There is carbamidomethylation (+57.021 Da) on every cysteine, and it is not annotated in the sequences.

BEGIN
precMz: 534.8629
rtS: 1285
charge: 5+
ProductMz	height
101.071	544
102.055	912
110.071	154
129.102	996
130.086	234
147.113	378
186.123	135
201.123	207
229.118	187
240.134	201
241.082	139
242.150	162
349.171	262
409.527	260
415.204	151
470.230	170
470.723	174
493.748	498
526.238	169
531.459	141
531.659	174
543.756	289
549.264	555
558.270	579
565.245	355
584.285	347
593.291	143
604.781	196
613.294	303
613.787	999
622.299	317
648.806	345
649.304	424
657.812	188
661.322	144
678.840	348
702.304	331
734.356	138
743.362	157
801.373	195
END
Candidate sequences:
* QKEKEDAQEVELQEGKVHSESDK [0.99]
Monoisotopic mass: 2669.2780 Da; Bonds covered: 12 of 22; From protein: A-kinase anchor protein 12 (AKAP12, Q02952); Position in protein: 1735-1757; Precursor neutral mass: 2669.278 Da; Stretches of unproven order: Q1-A7, Q8-E9, G15-K16, S19-E20, S21-D22
Fragment assignments: 147.113 is y(1), 349.171 is y(3), 565.245 is y(5), 702.304 is y(6), 801.373 is y(7), 493.748 is y(9)^2, 558.270 is y(10)^2, 622.299 is y(11)^2, 678.840 is y(12)^2, 743.362 is y(13)^2, 415.204 is b(7)^2, 543.756 is b(9)^2, 593.291 is b(10)^2, 657.812 is b(11)^2, 129.102 is y(1)-H2O, 130.086 is y(1)-NH3, 549.264 is y(10)-H2O^2, 613.294 is y(11)-H2O^2, 613.787 is y(11)-NH3^2, 734.356 is y(13)-H2O^2, 240.134 is b(2)-NH3, 470.230 is b(8)-H2O^2, 470.723 is b(8)-NH3^2, 584.285 is b(10)-H2O^2, 648.806 is b(11)-H2O^2, 649.304 is b(11)-NH3^2, 101.071 is a(1), 531.459 is precursor-NH3^5, 186.123 is internal GK, 201.123 is internal EV-CO, 229.118 is internal EV, 242.150 is internal LQ, 102.055 is immonium E, 110.071 is immonium H, 531.659 is precursor-NH3^5 M+1

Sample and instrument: Sample origin: Homo sapiens. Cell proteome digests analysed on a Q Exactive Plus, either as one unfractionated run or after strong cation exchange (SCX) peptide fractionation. Sample conditions: method: strong cation exchange fractionation; extract: strong cation exchange peptide fraction; fraction: SCX fraction 5. Digestion was done with trypsin. Fragmentation mode: HCD.